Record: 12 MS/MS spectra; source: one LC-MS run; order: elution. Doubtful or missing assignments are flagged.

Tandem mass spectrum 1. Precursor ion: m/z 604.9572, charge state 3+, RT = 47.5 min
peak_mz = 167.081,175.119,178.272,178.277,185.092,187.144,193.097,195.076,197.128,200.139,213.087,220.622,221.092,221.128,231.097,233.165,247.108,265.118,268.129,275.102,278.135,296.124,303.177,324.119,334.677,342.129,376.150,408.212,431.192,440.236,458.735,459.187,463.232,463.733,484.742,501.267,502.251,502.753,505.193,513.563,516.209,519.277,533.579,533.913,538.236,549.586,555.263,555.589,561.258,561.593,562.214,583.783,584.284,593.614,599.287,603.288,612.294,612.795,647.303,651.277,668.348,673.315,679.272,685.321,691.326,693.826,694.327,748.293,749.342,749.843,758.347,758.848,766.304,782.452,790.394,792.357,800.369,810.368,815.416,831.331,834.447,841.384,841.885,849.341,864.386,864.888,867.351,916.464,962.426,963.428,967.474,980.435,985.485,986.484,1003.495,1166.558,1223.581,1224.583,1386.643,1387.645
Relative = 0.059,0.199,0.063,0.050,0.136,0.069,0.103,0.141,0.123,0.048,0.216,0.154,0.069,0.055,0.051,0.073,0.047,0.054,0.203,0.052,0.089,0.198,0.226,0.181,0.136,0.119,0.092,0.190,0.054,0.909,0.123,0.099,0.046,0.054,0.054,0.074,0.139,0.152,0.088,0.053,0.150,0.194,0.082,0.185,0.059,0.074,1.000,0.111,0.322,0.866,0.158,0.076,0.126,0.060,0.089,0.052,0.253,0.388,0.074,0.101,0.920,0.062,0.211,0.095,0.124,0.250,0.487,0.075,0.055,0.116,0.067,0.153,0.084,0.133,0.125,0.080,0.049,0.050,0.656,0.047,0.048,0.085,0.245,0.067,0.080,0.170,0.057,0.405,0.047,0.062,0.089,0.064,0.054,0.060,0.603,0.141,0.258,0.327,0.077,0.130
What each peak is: {"175.119": "y1 +R", "303.177": "y2 +Q", "440.236": "y3 +H", "220.622": "y3(2+)", "555.263": "y4 +D", "278.135": "y4(2+)", "668.348": "y5 +I", "334.677": "y5(2+)", "815.416": "y6 +F", "408.212": "y6(2+)", "916.464": "y7 +T", "458.735": "y7(2+)", "1003.495": "y8 +S", "502.251": "y8(2+)", "1166.558": "y9 +Y", "583.783": "y9(2+)", "1223.581": "y10 +G", "612.294": "y10(2+)", "1386.643": "y11 +Y", "693.826": "y11(2+)", "758.347": "y12(2+) +E", "197.128": "b2 +LT[-18.0106]", "647.303": "b6", "810.368": "b7 +Y", "538.236": "y4-NH3", "985.485": "y8-H2O", "603.288": "y10-H2O(2+)", "749.342": "y12-H2O(2+)", "841.384": "y14-H2O(2+)", "792.357": "b7-H2O", "980.435": "b9-H2O", "599.287": "prec-NH3(3+)", "167.081": "int T[-18.0106]T-H2O", "185.092": "int T[-18.0106]T", "193.097": "int YG-CO", "213.087": "int TE-H2O", "221.092": "int YG", "231.097": "int TE", "502.753": "y8(2+) isotope", "986.484": "y8-H2O isotope", "1224.583": "y10 isotope"}
Leading candidate: LT[-18.0106]TEYGYSTFIDHQR (0.55); else LTT[-18.0106]EYGYSTFIDHQR (0.25); else LTTE[-18.0106]YGYSTFIDHQR (0.10)
Localization is not certain.

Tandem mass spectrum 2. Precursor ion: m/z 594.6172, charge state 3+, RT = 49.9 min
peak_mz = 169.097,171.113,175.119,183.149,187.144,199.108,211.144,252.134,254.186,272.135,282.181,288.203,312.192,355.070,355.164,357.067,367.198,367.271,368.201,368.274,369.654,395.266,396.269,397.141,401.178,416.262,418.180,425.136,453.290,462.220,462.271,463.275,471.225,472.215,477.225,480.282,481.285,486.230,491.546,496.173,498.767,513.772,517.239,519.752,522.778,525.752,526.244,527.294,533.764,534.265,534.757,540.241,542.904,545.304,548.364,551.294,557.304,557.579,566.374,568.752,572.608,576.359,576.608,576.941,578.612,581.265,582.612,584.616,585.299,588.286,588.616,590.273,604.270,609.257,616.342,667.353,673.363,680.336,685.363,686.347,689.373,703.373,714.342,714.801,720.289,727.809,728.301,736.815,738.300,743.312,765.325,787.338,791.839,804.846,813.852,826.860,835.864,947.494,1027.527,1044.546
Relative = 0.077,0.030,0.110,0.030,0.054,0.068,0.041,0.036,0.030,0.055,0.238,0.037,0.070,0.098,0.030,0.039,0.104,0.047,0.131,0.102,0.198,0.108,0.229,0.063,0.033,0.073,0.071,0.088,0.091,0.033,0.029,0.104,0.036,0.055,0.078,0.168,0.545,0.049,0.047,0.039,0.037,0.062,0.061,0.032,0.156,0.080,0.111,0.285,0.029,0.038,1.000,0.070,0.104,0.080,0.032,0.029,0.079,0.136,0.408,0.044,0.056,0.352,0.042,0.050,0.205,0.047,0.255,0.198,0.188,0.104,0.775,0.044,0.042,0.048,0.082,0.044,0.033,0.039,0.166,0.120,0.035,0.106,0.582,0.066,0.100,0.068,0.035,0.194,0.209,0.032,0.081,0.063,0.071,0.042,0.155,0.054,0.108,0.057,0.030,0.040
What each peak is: {"175.119": "y1 +R", "288.203": "y2 +L", "416.262": "y3 +Q", "545.304": "y4 +E", "616.342": "y5 +A", "703.373": "y6 +S", "947.494": "y8 +PF", "1044.546": "y9 +P", "522.778": "y9(2+)", "272.135": "b2 +RD", "401.178": "b3 +E", "472.215": "b4 +A", "585.299": "b5 +I", "738.300": "b6 +E[+23.9581]", "369.654": "b6(2+)", "418.180": "b7(2+) +P", "540.241": "b9(2+) +PF", "527.294": "y4-H2O", "685.363": "y6-H2O", "686.347": "y6-NH3", "1027.527": "y9-NH3", "513.772": "y9-H2O(2+)", "590.273": "y10-H2O(2+)", "720.289": "b6-H2O", "557.304": "a5", "588.616": "prec-H2O(3+)"}
Leading candidate: RDEAIEPPFSAEQLR, carrying an aluminium ion in place of three protons (+23.958 Da) at an undetermined site (0.90)

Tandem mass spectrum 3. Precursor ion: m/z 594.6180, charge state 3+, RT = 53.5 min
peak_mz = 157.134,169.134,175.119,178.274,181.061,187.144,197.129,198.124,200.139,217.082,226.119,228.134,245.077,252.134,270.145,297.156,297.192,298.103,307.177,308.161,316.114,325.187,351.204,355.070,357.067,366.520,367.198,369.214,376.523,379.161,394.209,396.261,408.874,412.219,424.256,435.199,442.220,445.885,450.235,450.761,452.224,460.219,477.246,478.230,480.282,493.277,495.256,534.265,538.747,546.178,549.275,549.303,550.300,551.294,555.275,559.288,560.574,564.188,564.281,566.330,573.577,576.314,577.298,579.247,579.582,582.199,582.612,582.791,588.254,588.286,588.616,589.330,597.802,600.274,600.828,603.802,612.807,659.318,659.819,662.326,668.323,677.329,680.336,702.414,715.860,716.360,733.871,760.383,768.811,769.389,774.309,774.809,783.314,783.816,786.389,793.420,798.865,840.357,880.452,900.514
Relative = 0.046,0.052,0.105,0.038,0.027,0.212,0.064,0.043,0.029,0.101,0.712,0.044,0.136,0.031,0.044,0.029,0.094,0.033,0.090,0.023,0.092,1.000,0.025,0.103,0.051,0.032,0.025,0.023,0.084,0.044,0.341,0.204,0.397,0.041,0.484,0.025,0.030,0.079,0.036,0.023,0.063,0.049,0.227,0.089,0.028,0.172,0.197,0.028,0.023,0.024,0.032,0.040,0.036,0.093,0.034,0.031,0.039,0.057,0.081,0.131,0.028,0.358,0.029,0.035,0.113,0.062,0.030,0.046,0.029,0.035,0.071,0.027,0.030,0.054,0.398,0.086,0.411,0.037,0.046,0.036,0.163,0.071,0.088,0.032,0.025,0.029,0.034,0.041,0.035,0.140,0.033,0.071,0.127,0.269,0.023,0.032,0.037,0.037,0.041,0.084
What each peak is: {"175.119": "y1 +R", "351.204": "y5(2+)", "600.828": "y10(2+)", "677.329": "y11(2+) +E[+23.9581]", "733.871": "y12(2+) +I", "769.389": "y13(2+) +A", "245.077": "b2 +DE", "316.114": "b3 +A", "582.199": "b5 +IE[+23.9581]", "668.323": "y11-H2O(2+)", "760.383": "y13-H2O(2+)", "298.103": "b3-H2O", "564.188": "b5-H2O", "217.082": "a2", "588.616": "prec-H2O(3+)"}
Leading candidate: DEAIEPPFSAEQLRR + an aluminium ion in place of three protons (+23.958 Da) (site open) (0.40)

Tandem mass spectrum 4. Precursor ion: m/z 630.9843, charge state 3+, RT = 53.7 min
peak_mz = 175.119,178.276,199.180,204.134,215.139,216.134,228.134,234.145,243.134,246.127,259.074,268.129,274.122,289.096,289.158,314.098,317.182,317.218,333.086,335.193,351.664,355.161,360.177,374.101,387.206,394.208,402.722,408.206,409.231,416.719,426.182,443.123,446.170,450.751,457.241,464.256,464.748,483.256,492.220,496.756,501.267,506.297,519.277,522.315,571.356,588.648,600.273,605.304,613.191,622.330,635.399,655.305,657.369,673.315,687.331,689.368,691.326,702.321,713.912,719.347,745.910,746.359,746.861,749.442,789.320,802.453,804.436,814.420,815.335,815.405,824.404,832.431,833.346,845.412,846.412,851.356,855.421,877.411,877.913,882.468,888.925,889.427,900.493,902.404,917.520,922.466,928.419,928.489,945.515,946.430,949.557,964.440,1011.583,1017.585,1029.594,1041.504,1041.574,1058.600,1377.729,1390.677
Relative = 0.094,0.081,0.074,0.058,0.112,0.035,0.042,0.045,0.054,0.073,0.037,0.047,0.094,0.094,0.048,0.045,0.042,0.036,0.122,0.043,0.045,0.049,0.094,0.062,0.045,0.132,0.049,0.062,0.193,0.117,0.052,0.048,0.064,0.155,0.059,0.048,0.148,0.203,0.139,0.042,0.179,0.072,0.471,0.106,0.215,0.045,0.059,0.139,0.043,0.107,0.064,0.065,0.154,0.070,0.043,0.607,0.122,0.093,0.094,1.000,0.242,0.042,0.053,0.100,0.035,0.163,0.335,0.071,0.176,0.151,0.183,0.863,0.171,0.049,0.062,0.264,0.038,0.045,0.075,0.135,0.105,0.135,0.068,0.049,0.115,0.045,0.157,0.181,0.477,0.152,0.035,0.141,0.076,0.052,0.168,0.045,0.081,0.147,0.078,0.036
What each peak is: none
Leading candidate: unknown

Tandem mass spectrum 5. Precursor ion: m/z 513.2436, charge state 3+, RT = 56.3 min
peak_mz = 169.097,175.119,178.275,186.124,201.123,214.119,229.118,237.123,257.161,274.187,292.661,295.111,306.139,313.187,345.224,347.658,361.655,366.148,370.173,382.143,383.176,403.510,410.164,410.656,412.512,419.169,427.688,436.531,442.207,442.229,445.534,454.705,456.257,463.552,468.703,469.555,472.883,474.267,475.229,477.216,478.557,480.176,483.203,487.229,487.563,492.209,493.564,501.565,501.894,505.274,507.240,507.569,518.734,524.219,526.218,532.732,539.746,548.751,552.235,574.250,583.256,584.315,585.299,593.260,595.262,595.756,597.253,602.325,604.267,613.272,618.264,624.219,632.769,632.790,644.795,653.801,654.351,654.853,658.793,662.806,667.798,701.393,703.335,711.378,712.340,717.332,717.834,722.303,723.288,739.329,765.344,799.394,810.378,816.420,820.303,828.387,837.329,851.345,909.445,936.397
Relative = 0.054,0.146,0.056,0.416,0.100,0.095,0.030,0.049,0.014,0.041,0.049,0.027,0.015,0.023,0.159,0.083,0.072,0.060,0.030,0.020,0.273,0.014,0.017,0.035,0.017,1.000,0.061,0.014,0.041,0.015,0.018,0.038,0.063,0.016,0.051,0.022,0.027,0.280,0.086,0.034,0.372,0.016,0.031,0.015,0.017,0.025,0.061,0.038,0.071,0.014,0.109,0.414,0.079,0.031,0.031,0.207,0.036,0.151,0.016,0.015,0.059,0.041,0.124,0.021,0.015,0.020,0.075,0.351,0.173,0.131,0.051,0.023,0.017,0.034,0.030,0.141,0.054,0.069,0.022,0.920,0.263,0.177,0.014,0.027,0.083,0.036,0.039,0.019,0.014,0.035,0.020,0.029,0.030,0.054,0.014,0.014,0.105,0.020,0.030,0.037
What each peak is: none
Leading candidate: unknown

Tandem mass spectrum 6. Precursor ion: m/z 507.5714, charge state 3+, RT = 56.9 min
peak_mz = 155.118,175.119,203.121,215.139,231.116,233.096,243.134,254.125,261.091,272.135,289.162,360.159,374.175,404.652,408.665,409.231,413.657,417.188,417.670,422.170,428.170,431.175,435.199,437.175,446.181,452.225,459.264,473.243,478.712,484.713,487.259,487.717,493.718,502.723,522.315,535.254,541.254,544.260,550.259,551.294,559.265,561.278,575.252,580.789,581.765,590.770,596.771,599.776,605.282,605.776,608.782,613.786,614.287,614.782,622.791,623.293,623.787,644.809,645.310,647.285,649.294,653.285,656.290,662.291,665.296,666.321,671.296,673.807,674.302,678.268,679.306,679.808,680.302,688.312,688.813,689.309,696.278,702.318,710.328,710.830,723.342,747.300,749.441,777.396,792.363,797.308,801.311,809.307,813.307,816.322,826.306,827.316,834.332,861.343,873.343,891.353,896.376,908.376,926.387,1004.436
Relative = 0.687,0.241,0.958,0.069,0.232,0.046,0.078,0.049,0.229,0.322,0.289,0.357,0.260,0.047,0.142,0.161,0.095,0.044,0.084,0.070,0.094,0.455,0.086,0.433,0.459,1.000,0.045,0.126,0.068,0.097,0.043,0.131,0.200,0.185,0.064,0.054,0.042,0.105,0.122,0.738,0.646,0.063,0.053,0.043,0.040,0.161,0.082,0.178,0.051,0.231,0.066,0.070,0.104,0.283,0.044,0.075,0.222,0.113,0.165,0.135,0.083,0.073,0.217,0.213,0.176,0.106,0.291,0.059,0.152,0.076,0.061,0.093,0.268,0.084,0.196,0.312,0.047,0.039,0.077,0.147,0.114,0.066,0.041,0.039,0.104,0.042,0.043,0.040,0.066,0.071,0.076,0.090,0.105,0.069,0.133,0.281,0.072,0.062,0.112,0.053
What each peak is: {"175.119": "y1 +R", "289.162": "y2 +N", "452.225": "y3 +Y", "551.294": "y4 +V", "747.300": "y6 +GD[+23.9581]", "834.332": "y7 +S", "417.670": "y7(2+)", "231.116": "b2 +VM", "360.159": "b3 +E", "473.243": "b4 +L", "272.135": "y2-NH3", "435.199": "y3-NH3", "816.322": "y7-H2O", "408.665": "y7-H2O(2+)", "702.318": "y12-H2O(2+)", "203.121": "a2", "374.175": "int MEL", "487.259": "int MELI"}
Leading candidate: VMELITSGDVYNR and an aluminium ion in place of three protons (+23.958 Da), position not fixed by the fragments (0.90)

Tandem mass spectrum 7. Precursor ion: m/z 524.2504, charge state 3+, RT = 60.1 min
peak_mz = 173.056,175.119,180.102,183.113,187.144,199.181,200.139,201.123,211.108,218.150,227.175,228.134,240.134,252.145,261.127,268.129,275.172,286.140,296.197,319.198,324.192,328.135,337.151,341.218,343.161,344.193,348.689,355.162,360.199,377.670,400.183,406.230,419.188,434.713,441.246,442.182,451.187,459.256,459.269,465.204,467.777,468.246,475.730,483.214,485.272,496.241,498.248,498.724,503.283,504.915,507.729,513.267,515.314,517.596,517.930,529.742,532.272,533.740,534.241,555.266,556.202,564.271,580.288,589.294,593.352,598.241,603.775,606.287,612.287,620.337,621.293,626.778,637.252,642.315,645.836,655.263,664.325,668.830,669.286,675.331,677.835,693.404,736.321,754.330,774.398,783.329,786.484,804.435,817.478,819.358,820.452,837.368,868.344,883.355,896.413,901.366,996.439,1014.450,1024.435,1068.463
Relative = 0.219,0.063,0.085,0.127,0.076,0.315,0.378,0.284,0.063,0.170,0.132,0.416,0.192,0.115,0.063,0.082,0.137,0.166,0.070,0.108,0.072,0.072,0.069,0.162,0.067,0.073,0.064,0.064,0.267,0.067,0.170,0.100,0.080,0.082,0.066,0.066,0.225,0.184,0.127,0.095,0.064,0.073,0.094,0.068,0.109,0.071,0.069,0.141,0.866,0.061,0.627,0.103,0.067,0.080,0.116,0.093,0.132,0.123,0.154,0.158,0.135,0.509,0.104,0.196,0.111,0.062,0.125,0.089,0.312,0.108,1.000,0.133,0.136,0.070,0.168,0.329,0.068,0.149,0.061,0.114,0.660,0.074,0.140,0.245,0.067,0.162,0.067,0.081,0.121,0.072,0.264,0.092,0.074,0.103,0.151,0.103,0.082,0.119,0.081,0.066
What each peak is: none
Leading candidate: no peptide assigned

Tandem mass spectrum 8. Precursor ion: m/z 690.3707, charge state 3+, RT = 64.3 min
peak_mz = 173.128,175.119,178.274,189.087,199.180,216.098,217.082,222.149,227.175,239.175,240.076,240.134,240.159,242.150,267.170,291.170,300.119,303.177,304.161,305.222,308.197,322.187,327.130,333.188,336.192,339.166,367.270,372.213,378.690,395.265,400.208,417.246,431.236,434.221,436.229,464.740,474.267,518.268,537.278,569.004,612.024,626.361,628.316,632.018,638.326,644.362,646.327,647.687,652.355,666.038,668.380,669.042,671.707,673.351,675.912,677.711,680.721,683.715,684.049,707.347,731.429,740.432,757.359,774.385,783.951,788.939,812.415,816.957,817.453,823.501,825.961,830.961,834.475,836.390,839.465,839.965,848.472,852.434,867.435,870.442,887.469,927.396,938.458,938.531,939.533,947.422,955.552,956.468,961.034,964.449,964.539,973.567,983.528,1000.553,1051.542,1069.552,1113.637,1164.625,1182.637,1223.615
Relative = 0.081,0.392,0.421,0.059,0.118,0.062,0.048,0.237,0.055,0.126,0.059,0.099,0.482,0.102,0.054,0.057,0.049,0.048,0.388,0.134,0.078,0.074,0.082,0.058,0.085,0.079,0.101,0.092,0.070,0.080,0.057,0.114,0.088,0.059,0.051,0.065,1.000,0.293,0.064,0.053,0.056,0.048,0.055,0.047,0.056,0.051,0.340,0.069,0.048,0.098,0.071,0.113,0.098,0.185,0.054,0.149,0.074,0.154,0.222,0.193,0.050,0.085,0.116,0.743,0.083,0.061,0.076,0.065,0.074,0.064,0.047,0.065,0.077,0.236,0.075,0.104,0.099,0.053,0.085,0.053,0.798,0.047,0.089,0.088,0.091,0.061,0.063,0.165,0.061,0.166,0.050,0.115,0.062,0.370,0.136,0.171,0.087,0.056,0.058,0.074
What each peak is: {"175.119": "y1 +R", "303.177": "y2 +Q", "431.236": "y3 +Q", "518.268": "y4 +S", "646.327": "y5 +Q", "774.385": "y6 +Q", "887.469": "y7 +I", "1000.553": "y8 +I", "1113.637": "y9 +I", "240.134": "b3 +AS[-18.0106]V", "956.468": "b10", "1069.552": "b11 +I", "1182.637": "b12 +I", "628.316": "y5-H2O", "757.359": "y6-NH3", "378.690": "y6-H2O(2+)", "870.442": "y7-NH3", "983.528": "y8-NH3", "938.458": "b10-H2O", "1051.542": "b11-H2O", "1164.625": "b12-H2O"}
Leading candidate: AS[-18.0106]VSKEGSIDIIIQQSQQR (0.30); else ASVS[-18.0106]KEGSIDIIIQQSQQR (0.20); else ASVSKEGS[-18.0106]IDIIIQQSQQR (0.15); else ASVSKEGSID[-18.0106]IIIQQSQQR (0.10)
Localization is not certain.

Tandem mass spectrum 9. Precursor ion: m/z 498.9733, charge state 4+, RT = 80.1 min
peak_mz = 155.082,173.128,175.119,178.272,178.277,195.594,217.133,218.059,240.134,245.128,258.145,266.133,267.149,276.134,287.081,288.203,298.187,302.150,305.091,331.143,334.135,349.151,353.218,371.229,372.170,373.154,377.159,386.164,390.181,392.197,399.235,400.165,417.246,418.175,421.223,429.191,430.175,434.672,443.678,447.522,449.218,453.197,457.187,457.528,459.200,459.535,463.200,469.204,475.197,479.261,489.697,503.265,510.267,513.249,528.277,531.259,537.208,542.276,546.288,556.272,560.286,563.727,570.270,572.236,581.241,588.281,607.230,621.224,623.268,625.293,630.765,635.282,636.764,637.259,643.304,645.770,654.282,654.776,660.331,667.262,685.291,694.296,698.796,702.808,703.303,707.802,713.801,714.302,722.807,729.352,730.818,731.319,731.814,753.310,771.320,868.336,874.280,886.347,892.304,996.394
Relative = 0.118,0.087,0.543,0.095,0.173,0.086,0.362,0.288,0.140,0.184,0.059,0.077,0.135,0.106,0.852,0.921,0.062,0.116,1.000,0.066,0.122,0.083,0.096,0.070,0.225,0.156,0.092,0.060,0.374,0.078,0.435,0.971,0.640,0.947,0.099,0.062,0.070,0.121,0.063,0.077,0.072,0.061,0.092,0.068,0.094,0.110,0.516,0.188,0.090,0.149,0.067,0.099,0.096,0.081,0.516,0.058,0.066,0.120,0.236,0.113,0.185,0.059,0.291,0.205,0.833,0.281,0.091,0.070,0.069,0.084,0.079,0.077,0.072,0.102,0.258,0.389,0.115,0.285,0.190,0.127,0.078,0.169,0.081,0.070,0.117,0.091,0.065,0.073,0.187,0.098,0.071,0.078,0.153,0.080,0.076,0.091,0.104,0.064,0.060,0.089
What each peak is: none
Leading candidate: no confident match

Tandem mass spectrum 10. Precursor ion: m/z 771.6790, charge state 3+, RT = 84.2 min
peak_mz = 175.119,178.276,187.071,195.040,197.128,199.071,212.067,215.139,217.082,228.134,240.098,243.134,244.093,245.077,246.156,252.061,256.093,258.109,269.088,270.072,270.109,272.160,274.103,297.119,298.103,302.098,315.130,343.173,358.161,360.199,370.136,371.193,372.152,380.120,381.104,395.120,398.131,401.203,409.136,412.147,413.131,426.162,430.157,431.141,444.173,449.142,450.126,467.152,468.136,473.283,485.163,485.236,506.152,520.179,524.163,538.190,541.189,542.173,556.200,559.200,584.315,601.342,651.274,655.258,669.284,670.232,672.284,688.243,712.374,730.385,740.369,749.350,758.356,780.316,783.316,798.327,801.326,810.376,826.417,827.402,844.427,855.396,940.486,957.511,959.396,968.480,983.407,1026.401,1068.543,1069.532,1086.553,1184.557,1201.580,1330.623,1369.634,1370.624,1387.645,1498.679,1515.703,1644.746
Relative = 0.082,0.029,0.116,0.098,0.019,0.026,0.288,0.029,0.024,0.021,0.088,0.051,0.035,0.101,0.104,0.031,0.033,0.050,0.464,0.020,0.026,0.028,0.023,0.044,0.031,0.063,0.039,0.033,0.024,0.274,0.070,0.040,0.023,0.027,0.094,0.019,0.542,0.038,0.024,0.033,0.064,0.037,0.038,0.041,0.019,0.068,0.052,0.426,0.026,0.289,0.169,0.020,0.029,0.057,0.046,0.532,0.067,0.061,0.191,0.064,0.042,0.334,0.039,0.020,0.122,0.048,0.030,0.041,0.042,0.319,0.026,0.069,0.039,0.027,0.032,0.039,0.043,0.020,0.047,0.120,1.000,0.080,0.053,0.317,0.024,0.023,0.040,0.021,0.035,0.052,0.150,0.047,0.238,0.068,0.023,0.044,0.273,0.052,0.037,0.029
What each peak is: {"175.119": "y1 +R", "246.156": "y2 +A", "360.199": "y3 +N", "473.283": "y4 +L", "601.342": "y5 +Q", "730.385": "y6 +E", "844.427": "y7 +N", "957.511": "y8 +I", "1086.553": "y9 +E", "1201.580": "y10 +D", "1330.623": "y11 +E", "1387.645": "y12 +G", "1515.703": "y13 +Q", "758.356": "y13(2+)", "1644.746": "y14 +E", "212.067": "b2 +N[-17.0265]N", "269.088": "b3 +G", "398.131": "b4 +E", "485.163": "b5 +S", "556.200": "b6 +A", "669.284": "b7 +I", "798.327": "b8 +E", "983.407": "b10 +QG", "343.173": "y3-NH3", "584.315": "y5-NH3", "712.374": "y6-H2O", "826.417": "y7-H2O", "827.402": "y7-NH3", "940.486": "y8-NH3", "1068.543": "y9-H2O", "1069.532": "y9-NH3", "1184.557": "y10-NH3", "1369.634": "y12-H2O", "1370.624": "y12-NH3", "1498.679": "y13-NH3", "749.350": "y13-H2O(2+)", "195.040": "b2-NH3", "252.061": "b3-NH3", "380.120": "b4-H2O", "381.104": "b4-NH3", "467.152": "b5-H2O", "468.136": "b5-NH3", "538.190": "b6-H2O", "651.274": "b7-H2O", "780.316": "b8-H2O", "370.136": "a4", "187.071": "int GE", "199.071": "int ES-H2O", "215.139": "int IE-CO", "217.082": "int ES", "228.134": "int IN", "240.098": "int EQ-H2O", "243.134": "int IE", "244.093": "int NE", "245.077": "int ED", "256.093": "int GES-H2O", "258.109": "int EQ", "272.160": "int SAI", "274.103": "int GES", "297.119": "int EQG-H2O", "302.098": "int GED", "315.130": "int EQG", "358.161": "int DEI", "371.193": "int IEQ", "372.152": "int NEQ", "401.203": "int ESAI", "430.157": "int QGED", "431.141": "int GEDE", "444.173": "int EQGE", "485.236": "int INEQ"}
Leading candidate: N[-17.0265]NGESAIEQGEDEINEQLNAR (0.35); else NN[-17.0265]GESAIEQGEDEINEQLNAR (0.35)
Localization is not certain.

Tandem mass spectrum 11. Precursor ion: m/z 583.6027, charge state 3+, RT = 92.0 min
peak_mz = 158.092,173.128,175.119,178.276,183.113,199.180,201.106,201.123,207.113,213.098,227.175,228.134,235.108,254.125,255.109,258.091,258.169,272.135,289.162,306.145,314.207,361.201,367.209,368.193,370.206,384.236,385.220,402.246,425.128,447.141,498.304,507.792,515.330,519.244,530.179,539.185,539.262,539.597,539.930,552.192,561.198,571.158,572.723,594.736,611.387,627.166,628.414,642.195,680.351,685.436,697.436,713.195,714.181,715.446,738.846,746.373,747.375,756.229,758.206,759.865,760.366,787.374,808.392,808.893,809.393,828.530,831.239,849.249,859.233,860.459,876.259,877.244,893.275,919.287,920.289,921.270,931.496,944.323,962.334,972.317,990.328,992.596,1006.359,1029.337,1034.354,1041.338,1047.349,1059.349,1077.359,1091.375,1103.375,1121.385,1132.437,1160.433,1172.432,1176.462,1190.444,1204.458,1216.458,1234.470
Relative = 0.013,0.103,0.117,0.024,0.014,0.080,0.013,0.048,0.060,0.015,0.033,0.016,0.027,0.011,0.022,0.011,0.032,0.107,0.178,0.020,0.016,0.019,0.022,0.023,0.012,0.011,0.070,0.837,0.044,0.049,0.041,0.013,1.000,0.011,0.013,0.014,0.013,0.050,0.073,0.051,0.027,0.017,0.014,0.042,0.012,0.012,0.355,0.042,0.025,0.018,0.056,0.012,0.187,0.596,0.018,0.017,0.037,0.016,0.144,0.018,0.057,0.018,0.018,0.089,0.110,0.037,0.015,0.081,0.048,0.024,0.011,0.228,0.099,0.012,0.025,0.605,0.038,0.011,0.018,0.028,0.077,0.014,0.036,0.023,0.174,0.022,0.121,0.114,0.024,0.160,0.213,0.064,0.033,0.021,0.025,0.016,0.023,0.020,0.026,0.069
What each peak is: {"175.119": "y1 +R", "289.162": "y2 +N", "402.246": "y3 +L", "515.330": "y4 +I", "258.169": "y4(2+)", "628.414": "y5 +L", "715.446": "y6 +S", "828.530": "y7 +L", "758.206": "b6", "921.270": "b7 +Y", "1034.354": "b8 +L", "1121.385": "b9 +S", "1234.470": "b10 +L", "158.092": "y1-NH3", "272.135": "y2-NH3", "384.236": "y3-H2O", "385.220": "y3-NH3", "498.304": "y4-NH3", "611.387": "y5-NH3", "697.436": "y6-H2O", "1103.375": "b9-H2O", "1216.458": "b10-H2O", "201.106": "a2", "893.275": "a7", "1006.359": "a8", "173.128": "int LS-CO", "183.113": "int LS-H2O", "199.180": "int LI-CO", "201.123": "int LS", "227.175": "int LI", "228.134": "int LN", "258.091": "int PC[+57.0215]", "314.207": "int LSL", "627.166": "int PC[+57.0215]TE[+23.9581]D"}
Leading candidate: MPC[+57.0215]TEDYLSLILNR plus an aluminium ion in place of three protons (+23.958 Da), site not determined (0.90)

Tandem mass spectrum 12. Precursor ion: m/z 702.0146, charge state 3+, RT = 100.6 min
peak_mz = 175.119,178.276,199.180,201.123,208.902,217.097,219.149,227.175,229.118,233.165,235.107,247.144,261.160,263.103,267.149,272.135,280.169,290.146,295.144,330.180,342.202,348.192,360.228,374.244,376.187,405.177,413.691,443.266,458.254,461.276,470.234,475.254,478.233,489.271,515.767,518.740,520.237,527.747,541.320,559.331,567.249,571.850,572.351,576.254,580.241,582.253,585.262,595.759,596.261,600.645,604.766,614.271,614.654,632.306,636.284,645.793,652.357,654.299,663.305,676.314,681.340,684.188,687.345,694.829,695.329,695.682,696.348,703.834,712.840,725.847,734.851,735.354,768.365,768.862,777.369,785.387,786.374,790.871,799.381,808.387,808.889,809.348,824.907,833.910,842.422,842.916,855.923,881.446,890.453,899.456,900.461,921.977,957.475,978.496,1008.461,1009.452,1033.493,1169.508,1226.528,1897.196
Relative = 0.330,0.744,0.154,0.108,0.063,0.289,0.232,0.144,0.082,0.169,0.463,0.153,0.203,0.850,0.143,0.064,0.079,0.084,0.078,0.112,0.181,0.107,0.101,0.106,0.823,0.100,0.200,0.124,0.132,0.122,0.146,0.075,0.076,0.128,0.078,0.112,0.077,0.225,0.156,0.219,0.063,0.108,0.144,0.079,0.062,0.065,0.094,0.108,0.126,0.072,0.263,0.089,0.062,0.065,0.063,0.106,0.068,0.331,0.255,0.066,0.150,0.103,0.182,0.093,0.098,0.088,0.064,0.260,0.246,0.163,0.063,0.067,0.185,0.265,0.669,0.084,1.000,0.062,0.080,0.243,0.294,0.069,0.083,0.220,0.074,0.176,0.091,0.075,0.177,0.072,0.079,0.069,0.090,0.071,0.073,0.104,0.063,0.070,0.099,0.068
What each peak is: {"175.119": "y1 +R", "290.146": "y2 +D", "559.331": "y4 +IR", "280.169": "y4(2+)", "413.691": "y6(2+) +NE[+23.9581]", "470.234": "y7(2+) +I", "527.747": "y8(2+) +D", "1169.508": "y9 +D", "585.262": "y9(2+)", "734.851": "y12(2+) +VVT", "808.387": "y13(2+) +F", "614.654": "y15(3+) +LL", "263.103": "b2 +FD", "376.187": "b3 +L", "489.271": "b4 +L", "272.135": "y2-H2O", "541.320": "y4-H2O", "809.348": "y6-NH3", "405.177": "y6-NH3(2+)", "518.740": "y8-H2O(2+)", "576.254": "y9-H2O(2+)", "676.314": "y11-H2O(2+)", "725.847": "y12-H2O(2+)", "799.381": "y13-H2O(2+)", "855.923": "y14-H2O(2+)", "235.107": "a2", "348.192": "a3", "461.276": "a4", "342.202": "int DLL", "360.228": "int LFV", "374.244": "int LLF", "735.354": "y12(2+) isotope", "808.889": "y13(2+) isotope"}
Leading candidate: FDLLFVVTDDINEIRDR with an aluminium ion in place of three protons (+23.958 Da); the site is not settled (0.90)

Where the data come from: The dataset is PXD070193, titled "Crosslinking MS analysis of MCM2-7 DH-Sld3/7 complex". The sample is from Saccharomyces cerevisiae. Recorded for this sample: run type: fraction series; material: purified MCM2-7 double hexamer-Sld3/Sld7 protein complex; treatment: BS3 crosslinking; dose: 5 mM BS3; extract: tryptic peptides, size exclusion enriched crosslinked peptides; fraction: SEC fraction 10. The protease here was trypsin. The experiment used Orbitrap Fusion Lumos as its mass spectrometer.